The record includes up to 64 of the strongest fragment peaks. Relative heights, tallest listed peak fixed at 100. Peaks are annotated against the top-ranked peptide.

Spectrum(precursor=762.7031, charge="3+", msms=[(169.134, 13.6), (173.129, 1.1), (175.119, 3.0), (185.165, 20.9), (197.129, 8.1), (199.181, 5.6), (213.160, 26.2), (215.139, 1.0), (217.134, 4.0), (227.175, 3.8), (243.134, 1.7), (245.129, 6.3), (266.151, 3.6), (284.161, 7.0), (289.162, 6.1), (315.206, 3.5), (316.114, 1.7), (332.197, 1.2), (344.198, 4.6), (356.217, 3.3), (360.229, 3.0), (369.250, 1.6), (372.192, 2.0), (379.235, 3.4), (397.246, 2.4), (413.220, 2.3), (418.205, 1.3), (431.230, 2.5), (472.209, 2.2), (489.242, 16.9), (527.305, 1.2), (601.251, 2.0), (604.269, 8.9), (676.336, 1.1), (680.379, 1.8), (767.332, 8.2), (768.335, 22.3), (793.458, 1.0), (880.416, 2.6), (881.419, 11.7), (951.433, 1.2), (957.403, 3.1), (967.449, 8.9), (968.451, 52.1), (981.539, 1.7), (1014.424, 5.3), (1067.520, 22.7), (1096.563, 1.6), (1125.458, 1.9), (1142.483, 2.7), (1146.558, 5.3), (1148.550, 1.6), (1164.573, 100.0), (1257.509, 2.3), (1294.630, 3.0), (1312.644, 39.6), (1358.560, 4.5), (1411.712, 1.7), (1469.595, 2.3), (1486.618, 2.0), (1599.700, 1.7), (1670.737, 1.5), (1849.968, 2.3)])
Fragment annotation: y(1) +R = 175.119; y(3) +C(cam)H = 472.209; y(4) +E = 601.251; y(7) +PC(cam)V = 957.403; y(8) +G = 1014.424; y(9) +Q = 1142.483; y(10) +D = 1257.509; y(11) +T = 1358.560; y(12) +Q = 1486.618; y(13) +L = 1599.700; y(14) +A = 1670.737; b(2) +LL = 227.175; b(3) +E = 356.217; y(9)-NH3 = 1125.458; y(12)-NH3 = 1469.595; a(2) = 199.181
Top candidate: LLELFALQTDQGPC(cam)VEC(cam)HR 0.90
Modified residues: carbamidomethylation on C14 and carbamidomethylation on C17
Theoretical neutral mass: 2285.0933 Da
Error: -2.5 ppm
Matched intensity: 10%
Protein's organism: Streptomyces rimosus
Precursor neutral mass: 2285.087 Da

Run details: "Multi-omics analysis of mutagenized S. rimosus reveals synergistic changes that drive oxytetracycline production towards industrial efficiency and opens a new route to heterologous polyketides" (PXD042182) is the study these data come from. Species sampled: Streptomyces rimosus subsp. rimosus. Recorded for this sample: material: cells. Peptides were produced with trypsin as the protease. Measured on Q Exactive HF. Where isotope peaks gave a fragment's charge, it was converted to its singly charged m/z.